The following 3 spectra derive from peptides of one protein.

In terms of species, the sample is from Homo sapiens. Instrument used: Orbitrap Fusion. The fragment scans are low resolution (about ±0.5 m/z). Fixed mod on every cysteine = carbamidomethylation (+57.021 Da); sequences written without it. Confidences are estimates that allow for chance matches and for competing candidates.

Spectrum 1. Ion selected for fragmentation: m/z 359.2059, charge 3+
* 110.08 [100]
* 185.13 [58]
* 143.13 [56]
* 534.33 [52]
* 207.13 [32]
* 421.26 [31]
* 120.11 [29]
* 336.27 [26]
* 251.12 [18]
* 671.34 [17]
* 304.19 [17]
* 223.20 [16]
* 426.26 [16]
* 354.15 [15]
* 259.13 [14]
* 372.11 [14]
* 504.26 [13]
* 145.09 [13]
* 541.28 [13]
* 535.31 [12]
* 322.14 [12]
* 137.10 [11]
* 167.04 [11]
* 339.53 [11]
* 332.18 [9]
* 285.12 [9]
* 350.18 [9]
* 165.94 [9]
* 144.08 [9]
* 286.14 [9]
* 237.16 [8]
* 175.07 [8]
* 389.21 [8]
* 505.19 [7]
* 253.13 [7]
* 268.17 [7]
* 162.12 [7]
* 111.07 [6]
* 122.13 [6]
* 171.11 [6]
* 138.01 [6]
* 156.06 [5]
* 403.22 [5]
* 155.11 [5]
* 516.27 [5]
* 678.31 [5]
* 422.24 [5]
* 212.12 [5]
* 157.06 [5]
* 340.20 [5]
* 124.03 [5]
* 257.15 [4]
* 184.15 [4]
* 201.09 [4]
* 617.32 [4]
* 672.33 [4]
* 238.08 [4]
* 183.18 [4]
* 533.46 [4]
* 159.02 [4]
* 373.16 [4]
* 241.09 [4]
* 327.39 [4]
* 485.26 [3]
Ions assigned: y(1) +R(+10) = 185.13, y(2) +H = 322.14, y(3) +V = 421.26, y(4) +L = 534.33, y(5) +H = 671.34, y(5)(2+) = 336.27, b(2) +AV = 171.11, y(2)-18 = 304.19, y(3)-18 = 403.22, a(2) = 143.13, immonium H = 110.08, immonium F = 120.11, y(3) isotope = 422.24, y(4) isotope = 535.31, y(5) isotope = 672.33
Plausible peptides:
1. AVSFHLVHR(+10): 99%

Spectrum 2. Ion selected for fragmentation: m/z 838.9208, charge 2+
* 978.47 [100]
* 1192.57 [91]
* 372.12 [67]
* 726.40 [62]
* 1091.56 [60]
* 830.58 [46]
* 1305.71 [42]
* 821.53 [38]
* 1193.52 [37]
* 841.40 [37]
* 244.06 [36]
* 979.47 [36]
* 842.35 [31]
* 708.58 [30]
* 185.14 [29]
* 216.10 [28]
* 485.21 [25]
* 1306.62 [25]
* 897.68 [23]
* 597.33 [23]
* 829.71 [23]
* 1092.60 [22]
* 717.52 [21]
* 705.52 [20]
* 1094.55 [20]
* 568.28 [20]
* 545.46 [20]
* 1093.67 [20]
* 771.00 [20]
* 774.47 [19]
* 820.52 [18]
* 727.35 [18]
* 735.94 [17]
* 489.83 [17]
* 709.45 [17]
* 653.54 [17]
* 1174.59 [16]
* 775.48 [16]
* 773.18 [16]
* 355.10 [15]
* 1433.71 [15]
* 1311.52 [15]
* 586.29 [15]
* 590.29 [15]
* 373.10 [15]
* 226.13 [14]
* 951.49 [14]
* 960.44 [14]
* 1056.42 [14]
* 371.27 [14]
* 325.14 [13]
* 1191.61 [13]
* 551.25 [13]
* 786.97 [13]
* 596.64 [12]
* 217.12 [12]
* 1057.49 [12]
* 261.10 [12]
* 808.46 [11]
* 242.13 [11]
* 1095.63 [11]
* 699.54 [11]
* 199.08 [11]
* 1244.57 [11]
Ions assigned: y(4) = 597.33, y(5) +E = 726.40, y(6) +D = 841.40, y(7) +H = 978.47, y(7)(2+) = 489.83, y(8) +L = 1091.56, y(9) +T = 1192.57, y(10) +L = 1305.71, y(10)(2+) = 653.54, y(11) +Q = 1433.71, y(11)(2+) = 717.52, b(2) +NE = 244.06, b(3) +Q = 372.12, b(4) +L = 485.21, b(5) +T = 586.29, b(8) +LHD = 951.49, y(7)-18 = 960.44, y(9)-18 = 1174.59, b(2)-18 = 226.13, b(3)-17 = 355.10, b(5)-18 = 568.28, a(2) = 216.10, a(7) = 808.46, b(3) isotope = 373.10, y(5) isotope = 727.35, y(7) isotope = 979.47, y(8) isotope = 1092.60, y(9) isotope = 1193.52, y(10) isotope = 1306.62
Plausible peptides:
1. NEQLTLHDER(+10)FEK(+8): 99%

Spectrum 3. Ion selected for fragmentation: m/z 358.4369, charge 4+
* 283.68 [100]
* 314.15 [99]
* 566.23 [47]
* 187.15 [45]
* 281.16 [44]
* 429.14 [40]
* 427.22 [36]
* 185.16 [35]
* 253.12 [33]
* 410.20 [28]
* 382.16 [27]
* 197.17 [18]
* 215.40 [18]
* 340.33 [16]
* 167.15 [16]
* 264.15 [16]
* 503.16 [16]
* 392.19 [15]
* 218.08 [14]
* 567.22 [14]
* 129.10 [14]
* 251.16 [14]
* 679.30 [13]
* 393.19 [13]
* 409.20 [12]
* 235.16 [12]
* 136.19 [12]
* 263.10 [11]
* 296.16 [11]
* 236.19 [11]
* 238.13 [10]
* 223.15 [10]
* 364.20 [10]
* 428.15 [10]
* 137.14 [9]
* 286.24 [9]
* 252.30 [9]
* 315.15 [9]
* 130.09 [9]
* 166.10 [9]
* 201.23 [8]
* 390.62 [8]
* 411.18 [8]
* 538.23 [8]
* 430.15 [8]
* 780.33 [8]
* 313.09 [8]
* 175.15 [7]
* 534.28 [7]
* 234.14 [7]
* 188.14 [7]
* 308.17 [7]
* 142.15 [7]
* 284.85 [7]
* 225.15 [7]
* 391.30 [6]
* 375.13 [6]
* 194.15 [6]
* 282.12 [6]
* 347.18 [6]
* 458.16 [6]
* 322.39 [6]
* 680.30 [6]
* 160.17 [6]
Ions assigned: y(1) +R(+10) = 185.16, y(2) +E = 314.15, y(3) +D = 429.14, y(4) +H = 566.23, y(4)(2+) = 283.68, y(5) +L = 679.30, y(5)(2+) = 340.33, y(6) +T = 780.33, y(6)(2+) = 390.62, b(2) +R(+10)N = 281.16, b(3) +E = 410.20, b(4) +Q = 538.23, y(1)-18 = 167.15, y(2)-18 = 296.16, b(2)-18 = 263.10, b(2)-17 = 264.15, b(3)-18 = 392.19, a(2) = 253.12, y(3) isotope = 430.15, y(4) isotope = 567.22, y(5) isotope = 680.30
Plausible peptides:
1. R(+10)NEQLTLHDER(+10): 99%

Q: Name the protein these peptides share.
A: Protein LTV1 homolog (LTV1, Q96GA3).

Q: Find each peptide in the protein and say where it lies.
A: AVSFHLVHR (15-23), RNEQLTLHDER (252-262), NEQLTLHDERFEK (253-265).

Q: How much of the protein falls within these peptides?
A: Sequence coverage is 5% (23 of 475 residues).